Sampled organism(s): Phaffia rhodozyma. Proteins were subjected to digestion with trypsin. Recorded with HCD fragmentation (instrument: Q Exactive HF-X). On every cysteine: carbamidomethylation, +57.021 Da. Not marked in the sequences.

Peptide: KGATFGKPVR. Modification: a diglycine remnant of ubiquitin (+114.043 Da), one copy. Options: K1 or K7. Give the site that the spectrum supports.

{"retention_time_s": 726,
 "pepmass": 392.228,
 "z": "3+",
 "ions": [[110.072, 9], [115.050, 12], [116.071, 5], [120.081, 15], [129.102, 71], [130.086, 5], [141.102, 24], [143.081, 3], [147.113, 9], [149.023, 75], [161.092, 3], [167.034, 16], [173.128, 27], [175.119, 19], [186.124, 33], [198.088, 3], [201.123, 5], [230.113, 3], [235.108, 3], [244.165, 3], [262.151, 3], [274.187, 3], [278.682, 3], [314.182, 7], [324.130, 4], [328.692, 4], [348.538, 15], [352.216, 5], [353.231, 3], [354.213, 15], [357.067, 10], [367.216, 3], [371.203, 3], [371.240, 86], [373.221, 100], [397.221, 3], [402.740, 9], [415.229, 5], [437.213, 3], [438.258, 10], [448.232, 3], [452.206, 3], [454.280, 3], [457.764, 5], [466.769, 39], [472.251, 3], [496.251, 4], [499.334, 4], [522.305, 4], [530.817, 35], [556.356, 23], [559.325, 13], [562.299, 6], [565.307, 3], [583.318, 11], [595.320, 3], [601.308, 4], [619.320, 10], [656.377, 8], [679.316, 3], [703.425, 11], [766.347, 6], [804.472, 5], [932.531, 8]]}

The position is K1, as in K[+114.0429]GATFGKPVR. Localization to K1 is in line with y9 2+ at 466.769, y5 at 556.356 and y6 at 703.425; localization to K7 is not.

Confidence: 0.99
Matched peaks: y1 at 175.12, y2 at 274.19, y3 at 371.24, y3 2+ at 186.12, y4 at 499.33, y5 at 556.36, y5 2+ at 278.68, y6 at 703.43, y6 2+ at 352.22, y7 at 804.47, y7 2+ at 402.74, y8 2+ at 438.26, y9 at 932.53, y9 2+ at 466.77, b3 at 371.20, b4 at 472.25, b5 at 619.32, y3-H2O at 353.23, y3-NH3 at 354.21, y9-H2O 2+ at 457.76, b5-H2O at 601.31, GAT internal at 230.11, immonium F at 120.08